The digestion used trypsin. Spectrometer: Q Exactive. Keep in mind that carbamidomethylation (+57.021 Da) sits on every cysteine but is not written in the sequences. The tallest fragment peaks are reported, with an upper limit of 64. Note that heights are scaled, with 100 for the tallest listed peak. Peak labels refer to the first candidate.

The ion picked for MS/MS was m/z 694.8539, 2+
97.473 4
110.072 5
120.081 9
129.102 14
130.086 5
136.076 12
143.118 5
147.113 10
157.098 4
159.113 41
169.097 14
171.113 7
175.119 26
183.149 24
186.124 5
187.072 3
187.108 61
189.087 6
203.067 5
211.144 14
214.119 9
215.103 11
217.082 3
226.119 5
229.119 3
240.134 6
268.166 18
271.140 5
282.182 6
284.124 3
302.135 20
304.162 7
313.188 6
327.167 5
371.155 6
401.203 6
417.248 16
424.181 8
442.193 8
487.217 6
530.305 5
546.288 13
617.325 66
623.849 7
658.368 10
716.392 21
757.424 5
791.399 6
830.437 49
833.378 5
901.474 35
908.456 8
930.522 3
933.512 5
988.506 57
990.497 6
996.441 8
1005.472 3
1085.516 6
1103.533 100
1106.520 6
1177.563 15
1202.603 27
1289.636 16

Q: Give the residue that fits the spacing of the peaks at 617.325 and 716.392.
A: They sit 99.067 apart, and that matches valine (V) (residue mass 99.068).

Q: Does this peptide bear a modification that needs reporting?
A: The answer is no.

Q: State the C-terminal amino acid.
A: Arginine [R].

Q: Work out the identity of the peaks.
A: y1 175.119, y2 304.162, y3 417.248, y4 546.288, y5 617.325, y6 716.392, y7 830.437, y8 901.474, y9 988.506, y10 1103.533, y11 1202.603, y12 1289.636, b2 187.108, b4 401.203, y10-H2O 1085.516, b2-H2O 169.097, b3-H2O 268.166, a2 159.113, VA-CO internal 143.118, VA internal 171.113, NV-CO internal 186.124, DS internal 203.067, NV internal 214.119, VD internal 215.103, SVD-H2O internal 284.124, SVD internal 302.135

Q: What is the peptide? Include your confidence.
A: VSVDSANVAELER
ID confidence: 0.99
Lower-ranked matches: n/a

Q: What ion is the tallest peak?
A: The peak at m/z 1103.533 comes from y10, that is, the last 10 residues (DSANVAELER), charge 1+.

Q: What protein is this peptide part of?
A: Dihydropteroate synthase (EHO51_11420, A0A3G8M5P3, Methylocystis rosea), residues 170 to 182 (not unique: other genes encoding it, 1).

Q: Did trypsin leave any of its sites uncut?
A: Count: 0.

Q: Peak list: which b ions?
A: b2 and b4.